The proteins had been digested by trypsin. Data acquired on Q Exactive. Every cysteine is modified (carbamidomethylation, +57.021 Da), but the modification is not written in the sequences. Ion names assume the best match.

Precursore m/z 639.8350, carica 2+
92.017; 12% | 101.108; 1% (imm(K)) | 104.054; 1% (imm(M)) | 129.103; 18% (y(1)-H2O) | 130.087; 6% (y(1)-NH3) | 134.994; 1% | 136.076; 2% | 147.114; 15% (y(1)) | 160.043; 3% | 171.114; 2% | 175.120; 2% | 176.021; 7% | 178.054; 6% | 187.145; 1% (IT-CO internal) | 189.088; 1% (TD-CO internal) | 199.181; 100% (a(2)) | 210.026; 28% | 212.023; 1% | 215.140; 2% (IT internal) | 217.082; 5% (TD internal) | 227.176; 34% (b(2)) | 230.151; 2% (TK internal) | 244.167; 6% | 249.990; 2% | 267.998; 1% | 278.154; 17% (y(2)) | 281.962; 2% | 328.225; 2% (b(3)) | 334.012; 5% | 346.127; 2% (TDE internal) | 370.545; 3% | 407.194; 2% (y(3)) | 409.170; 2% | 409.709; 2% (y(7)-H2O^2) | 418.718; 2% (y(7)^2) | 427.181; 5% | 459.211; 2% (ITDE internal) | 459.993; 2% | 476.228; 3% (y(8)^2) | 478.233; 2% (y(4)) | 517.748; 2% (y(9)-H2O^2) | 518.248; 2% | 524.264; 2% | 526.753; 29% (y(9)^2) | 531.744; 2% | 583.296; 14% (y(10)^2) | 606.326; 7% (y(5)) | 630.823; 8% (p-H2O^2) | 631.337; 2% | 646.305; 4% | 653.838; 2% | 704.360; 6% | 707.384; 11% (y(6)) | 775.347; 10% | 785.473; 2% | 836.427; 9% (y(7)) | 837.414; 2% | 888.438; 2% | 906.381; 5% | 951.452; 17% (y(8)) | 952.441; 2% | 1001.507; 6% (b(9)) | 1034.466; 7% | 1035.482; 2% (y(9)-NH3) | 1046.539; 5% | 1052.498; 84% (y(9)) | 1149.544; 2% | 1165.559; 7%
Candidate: IITDETKAEMK
Assignment confidence: 99%
Molecular formula: C54H95N13O20S
Theoretical neutral mass: 1277.6537 Da